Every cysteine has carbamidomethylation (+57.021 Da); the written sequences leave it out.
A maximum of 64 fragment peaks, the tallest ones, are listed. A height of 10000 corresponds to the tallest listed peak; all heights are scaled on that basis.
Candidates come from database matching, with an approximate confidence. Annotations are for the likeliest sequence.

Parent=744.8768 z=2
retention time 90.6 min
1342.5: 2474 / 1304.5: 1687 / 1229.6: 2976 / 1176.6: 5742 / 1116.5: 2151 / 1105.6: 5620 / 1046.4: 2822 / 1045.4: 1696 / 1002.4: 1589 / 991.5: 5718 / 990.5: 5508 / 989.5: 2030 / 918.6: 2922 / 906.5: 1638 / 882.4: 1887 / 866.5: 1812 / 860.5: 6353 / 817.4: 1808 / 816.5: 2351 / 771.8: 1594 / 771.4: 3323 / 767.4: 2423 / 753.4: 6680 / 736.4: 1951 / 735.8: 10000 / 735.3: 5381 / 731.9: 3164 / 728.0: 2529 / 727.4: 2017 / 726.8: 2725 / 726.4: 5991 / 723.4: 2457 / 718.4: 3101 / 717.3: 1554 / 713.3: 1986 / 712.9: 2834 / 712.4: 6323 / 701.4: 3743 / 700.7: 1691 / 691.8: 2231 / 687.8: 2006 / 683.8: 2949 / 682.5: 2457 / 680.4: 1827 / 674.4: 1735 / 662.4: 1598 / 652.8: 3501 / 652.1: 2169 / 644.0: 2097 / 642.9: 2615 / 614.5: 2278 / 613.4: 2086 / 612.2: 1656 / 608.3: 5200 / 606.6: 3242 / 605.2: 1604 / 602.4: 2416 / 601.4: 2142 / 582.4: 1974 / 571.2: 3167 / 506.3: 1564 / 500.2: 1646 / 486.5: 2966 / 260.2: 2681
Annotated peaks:
260.2  y_2 +LK
486.5  y_4 +LL
614.5  y_5 +Q
860.5  y_7 +DM
991.5  y_8 +M
1105.6  y_9 +N
1176.6  y_10 +A
652.8  y_11 2+ +Q
701.4  y_12 2+ +P
1116.5  b_10
1229.6  b_11 +L
1342.5  b_12 +L
612.2  b_6-NH3
726.4  b_7-H2O
735.8  precursor-H2O 2+
Best match: SPQANMDMQLLLK
Confidence: high
Competing matches: none in contention
Elemental formula: C63H109N17O20S2
Bond coverage: 11 of 12
Protein: MIR domain-containing protein (AB1Y20_000761, A0AB34K5R9)
Residues the ladder does not order: D7-M8

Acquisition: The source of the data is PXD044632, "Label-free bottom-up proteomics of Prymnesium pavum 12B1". Material from Prymnesium parvum was analysed. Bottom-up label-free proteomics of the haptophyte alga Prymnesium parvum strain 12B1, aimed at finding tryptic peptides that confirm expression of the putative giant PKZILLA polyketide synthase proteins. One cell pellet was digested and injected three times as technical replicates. The digest was prepared with trypsin. Mass spectrometer: Orbitrap Fusion. Fragmentation method: CID. Low-resolution MS/MS; allow 0.5 m/z on fragment masses.